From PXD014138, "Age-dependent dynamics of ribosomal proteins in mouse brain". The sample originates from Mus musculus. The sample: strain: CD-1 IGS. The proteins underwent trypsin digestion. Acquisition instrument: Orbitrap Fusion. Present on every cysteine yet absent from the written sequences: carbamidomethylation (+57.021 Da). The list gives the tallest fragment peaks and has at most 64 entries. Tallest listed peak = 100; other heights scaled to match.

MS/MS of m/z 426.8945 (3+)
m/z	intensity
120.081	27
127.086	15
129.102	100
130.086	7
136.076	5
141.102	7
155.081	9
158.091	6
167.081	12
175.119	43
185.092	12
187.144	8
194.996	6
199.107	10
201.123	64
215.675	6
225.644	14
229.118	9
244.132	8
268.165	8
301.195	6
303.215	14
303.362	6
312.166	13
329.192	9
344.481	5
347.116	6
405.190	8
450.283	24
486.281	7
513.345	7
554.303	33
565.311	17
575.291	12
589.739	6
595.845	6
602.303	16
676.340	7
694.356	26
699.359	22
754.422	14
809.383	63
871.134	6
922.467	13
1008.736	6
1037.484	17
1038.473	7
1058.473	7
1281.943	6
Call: LKDIDEDFKR
Probability: 0.99
Modified residues: none
Molecular formula: C56H91N15O19
Calculated monoisotopic mass: 1277.6616 Da
Precursor error: +0.1 ppm
Share of listed intensity explained: 37%
Protein match: Atlastin-2 (Atl2, Q6PA06)
Assignments:
* 809.383 = y6
* 175.119 = y1
* 120.081 = immonium F
* 694.356 = y5
* 450.283 = y3
* 565.311 = y4
* 1037.484 = y8
* 303.215 = y2
* 225.644 = y3++
* 922.467 = y7
* 405.190 = y6++
* 676.340 = y5-H2O
* 158.091 = y1-NH3